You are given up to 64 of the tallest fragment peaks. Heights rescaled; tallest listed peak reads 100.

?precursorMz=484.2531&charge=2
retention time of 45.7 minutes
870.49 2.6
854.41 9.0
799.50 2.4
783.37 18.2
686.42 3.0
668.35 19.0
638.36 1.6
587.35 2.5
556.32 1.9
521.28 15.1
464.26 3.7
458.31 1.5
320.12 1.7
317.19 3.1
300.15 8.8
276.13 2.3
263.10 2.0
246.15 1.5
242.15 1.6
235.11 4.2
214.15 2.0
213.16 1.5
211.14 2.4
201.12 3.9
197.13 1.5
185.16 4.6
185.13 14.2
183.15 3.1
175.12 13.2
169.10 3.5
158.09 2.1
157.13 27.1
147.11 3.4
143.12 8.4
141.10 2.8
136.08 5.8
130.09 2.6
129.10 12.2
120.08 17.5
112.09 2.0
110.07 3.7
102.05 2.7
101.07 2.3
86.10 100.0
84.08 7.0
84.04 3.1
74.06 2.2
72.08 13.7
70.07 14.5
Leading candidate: LADFGFAAR
Confidence in the match: secure
Modifications: none
Chemical formula: C45H66N12O12
Error: -0.7 ppm
Intensity explained: 68%
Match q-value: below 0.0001
Protein match: Protein kinase domain-containing protein (PTTT1_LOCUS9860, A0A8J9X2A5)
Residues the ladder does not order: none
Explained peaks:
870.49 2.6 unknown
854.41 9.0 y8
799.50 2.4 unknown
783.37 18.2 y7
686.42 3.0 unknown
668.35 19.0 y6
638.36 1.6 unknown
587.35 2.5 unknown
556.32 1.9 unknown
521.28 15.1 y5
464.26 3.7 y4
458.31 1.5 unknown
320.12 1.7 internal DFG
317.19 3.1 y3
300.15 8.8 b3
276.13 2.3 internal GFA
263.10 2.0 internal DF
246.15 1.5 y2
242.15 1.6 unknown
235.11 4.2 internal DF-CO
214.15 2.0 unknown
213.16 1.5 unknown
211.14 2.4 unknown
201.12 3.9 unknown
197.13 1.5 unknown
185.16 4.6 unknown
185.13 14.2 b2
183.15 3.1 unknown
175.12 13.2 y1
169.10 3.5 unknown
158.09 2.1 y1-NH3
157.13 27.1 a2
147.11 3.4 unknown
143.12 8.4 unknown
141.10 2.8 unknown
136.08 5.8 unknown
130.09 2.6 unknown
129.10 12.2 unknown
120.08 17.5 imm. F
112.09 2.0 imm. R-NH3
110.07 3.7 unknown
102.05 2.7 unknown
101.07 2.3 unknown
86.10 100.0 imm. L/I
84.08 7.0 unknown
84.04 3.1 unknown
74.06 2.2 unknown
72.08 13.7 unknown
70.07 14.5 unknown

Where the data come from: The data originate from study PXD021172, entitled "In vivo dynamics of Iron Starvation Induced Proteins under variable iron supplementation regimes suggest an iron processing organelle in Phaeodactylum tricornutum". Biological source: Phaeodactylum tricornutum. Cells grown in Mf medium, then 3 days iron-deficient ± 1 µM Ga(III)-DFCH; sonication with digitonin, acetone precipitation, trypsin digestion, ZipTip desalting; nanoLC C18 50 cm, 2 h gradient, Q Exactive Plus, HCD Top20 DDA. Conditions of this sample: material: cells. Proteins were proteolysed with trypsin. Note that the instrument was Q Exactive Plus.